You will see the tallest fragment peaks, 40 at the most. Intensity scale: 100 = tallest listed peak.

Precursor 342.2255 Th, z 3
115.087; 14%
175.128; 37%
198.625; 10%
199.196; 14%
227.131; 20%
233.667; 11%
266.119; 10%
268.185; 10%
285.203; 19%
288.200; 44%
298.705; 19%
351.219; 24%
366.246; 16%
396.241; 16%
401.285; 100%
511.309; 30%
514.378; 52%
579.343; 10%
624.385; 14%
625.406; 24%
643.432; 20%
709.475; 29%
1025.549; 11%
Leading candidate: RKPELILR (50%) or RKPEIILR (50%)
Neutral mass: 1023.655 Da
Annotation under the best match: 285.203 is b2+ | 288.200 is y2+ | 401.285 is y3+ | 511.309 is b4+ | 514.378 is y4+ | 624.385 is b5+ | 625.406 is y5-H2O+

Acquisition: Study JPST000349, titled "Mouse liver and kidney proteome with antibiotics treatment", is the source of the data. Organism(s): Mus musculus. Proteins were digested with trypsin. Spectrometer: TripleTOF 5600.